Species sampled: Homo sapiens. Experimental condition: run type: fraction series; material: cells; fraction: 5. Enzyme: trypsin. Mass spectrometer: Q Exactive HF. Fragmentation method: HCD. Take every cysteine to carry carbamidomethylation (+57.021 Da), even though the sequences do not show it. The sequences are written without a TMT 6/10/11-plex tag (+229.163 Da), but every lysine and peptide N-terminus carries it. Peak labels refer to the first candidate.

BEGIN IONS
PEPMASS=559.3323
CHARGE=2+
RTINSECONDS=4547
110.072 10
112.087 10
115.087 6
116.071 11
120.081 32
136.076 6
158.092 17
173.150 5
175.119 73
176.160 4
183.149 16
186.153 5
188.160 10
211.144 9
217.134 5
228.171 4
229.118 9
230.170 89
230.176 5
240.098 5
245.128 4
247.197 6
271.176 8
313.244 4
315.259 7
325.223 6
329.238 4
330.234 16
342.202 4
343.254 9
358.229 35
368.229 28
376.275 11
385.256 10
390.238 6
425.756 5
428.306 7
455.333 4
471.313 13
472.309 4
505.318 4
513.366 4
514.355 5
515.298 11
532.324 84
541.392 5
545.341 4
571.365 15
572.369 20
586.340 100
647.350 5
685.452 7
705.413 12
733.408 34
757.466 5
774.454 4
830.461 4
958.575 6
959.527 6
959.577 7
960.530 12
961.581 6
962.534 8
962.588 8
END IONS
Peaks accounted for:
mz,ion
175.12,y1+ +R
385.26,y3+ +PL
532.32,y4+ +F
647.35,y5+ +D
358.23,b1+ +Q
471.31,b2+ +I
586.34,b3+ +D
733.41,b4+ +F
830.46,b5+ +P
158.09,y1-NH3+
271.18,y2-NH3+
368.23,y3-NH3+
515.30,y4-NH3+
330.23,a1+
705.41,a4+
183.15,int. PL-CO
211.14,int. PL
217.13,int. FP-CO
229.12,int. ID
245.13,int. FP
112.09,immonium R-NH3
120.08,immonium F
230.17,whole tag
Candidate: QIDFPLR (prob. 99%)
PTMs: only the fixed ones | Chemical formula: C49[13C]4H85N12[15N]O13 | Share of listed intensity explained: 69% | Bonds covered: 6 of 6 | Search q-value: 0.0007 | Protein match: Insulin-like growth factor 2 mRNA-binding protein 2 (IGF2BP2, Q9Y6M1) | Protein positions: 191-197 | Protein's organism: Homo sapiens | Residues the ladder does not order: none